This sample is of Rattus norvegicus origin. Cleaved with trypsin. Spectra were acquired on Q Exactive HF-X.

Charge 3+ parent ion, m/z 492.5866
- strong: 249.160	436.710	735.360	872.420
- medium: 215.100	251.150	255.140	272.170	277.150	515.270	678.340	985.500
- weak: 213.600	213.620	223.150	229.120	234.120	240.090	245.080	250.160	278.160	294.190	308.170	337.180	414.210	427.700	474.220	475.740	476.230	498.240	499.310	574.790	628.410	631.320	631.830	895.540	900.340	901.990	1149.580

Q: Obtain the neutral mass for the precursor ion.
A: 1474.738 Da, the result of (m/z minus 1.00728) times 3.

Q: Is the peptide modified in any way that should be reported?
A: Negative.

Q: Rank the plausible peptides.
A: DVIYLHGYGWPR
Estimated confidence: high, 99%

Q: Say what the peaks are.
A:
y2	272.170
y4	515.270
y5	678.340
y6	735.360
y7	872.420
y7²⁺	436.710
y8	985.500
y9²⁺	574.790
y10²⁺	631.320
b2	215.100
y4-NH3	498.240
int(LH)	251.150
int(LHG)	308.170
int(YLH)	414.210